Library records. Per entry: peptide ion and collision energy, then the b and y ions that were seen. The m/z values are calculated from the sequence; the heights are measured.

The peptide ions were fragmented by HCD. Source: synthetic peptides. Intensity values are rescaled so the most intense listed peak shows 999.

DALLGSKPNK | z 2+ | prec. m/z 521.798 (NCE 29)
147.113: 70 <y1>; 187.071: 360 <b2>; 261.156: 10 <y2>; 300.155: 679 <b3>; 315.682: 20 <y6++>; 358.208: 270 <y3>; 372.224: 210 <y7++>; 413.239: 50 <b4>; 428.766: 240 <y8++>; 464.285: 60 <y9++>;
470.261: 30 <b5>; 486.303: 40 <y4>; 557.293: 10 <b6>; 573.336: 80 <y5>; 630.357: 999 <y6>; 743.441: 679 <y7>; 856.525: 90 <y8>

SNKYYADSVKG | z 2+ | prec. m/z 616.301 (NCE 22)
202.082: 170 <b2>; 204.134: 410 <y2>; 330.177: 260 <b3>; 390.235: 370 <y4>; 493.241: 310 <b4>; 515.764: 599 <y9++>; 572.785: 140 <y10++>; 576.299: 240 <y6>; 578.785: 280 <b10++>; 656.304: 180 <b5>;
727.341: 110 <b6>; 739.362: 589 <y7>; 842.368: 370 <b7>; 902.425: 999 <y8>; 929.400: 100 <b8>; 1028.468: 669 <b9>; 1030.520: 230 <y9>

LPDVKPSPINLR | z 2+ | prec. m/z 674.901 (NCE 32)
175.119: 90 <y1>; 211.144: 60 <b2>; 326.171: 280 <b3>; 425.239: 160 <b4>; 462.785: 70 <y8++>; 512.319: 60 <y9++>; 553.334: 70 <b5>; 569.833: 40 <y10++>; 612.383: 50 <y5>; 618.359: 180 <y11++>;
699.415: 20 <y6>; 796.468: 999 <y7>; 924.562: 160 <y8>; 1023.631: 40 <y9>; 1138.658: 70 <y10>

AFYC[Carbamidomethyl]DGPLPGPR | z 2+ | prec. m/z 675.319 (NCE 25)
175.119: 20 <y1>; 219.113: 400 <b2>; 272.172: 40 <y2>; 329.193: 70 <y3>; 382.176: 190 <b3>; 426.246: 999 <y4>; 484.735: 150 <y9++>; 539.330: 30 <y5>; 542.207: 60 <b4>; 566.266: 859 <y10++>;
636.383: 290 <y6>; 639.800: 100 <y11++>; 657.234: 90 <b5>; 693.404: 559 <y7>; 714.255: 50 <b6>; 808.431: 619 <y8>; 811.308: 10 <b7>; 924.392: 150 <b8>; 968.462: 599 <y9>; 1021.445: 10 <b9>;
1131.525: 370 <y10>

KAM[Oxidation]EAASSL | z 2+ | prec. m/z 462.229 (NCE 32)
132.102: 999 <y1>; 219.134: 929 <y2>; 238.612: 50 <b4++>; 274.131: 140 <b5++>; 306.166: 40 <y3>; 347.175: 80 <b3>; 476.217: 210 <b4>; 547.254: 380 <b5>; 618.292: 589 <b6>; 705.324: 320 <b7>;
792.356: 200 <b8>

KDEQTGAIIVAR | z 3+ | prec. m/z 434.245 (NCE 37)
175.119: 450 <y1>; 229.658: 10 <y4++>; 244.129: 120 <b2>; 246.156: 240 <y2>; 251.119: 20 <b4++>; 301.643: 20 <b5++>; 330.153: 20 <b6++>; 345.224: 809 <y3>; 373.172: 50 <b3>; 458.309: 999 <y4>;
501.230: 70 <b4>; 571.393: 300 <y5>; 602.278: 30 <b5>; 642.430: 90 <y6>; 659.299: 100 <b6>; 699.451: 80 <y7>; 730.337: 190 <b7>; 843.421: 50 <b8>

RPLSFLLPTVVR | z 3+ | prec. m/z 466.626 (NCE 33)
175.119: 100 <y1>; 274.187: 30 <y2>; 286.182: 320 <y5++>; 357.719: 20 <b6++>; 373.256: 90 <y3>; 414.261: 10 <b7++>; 454.277: 40 <b4>; 474.303: 220 <y4>; 571.356: 999 <y5>; 601.346: 410 <b5>;
684.440: 60 <y6>; 714.430: 619 <b6>; 827.514: 140 <b7>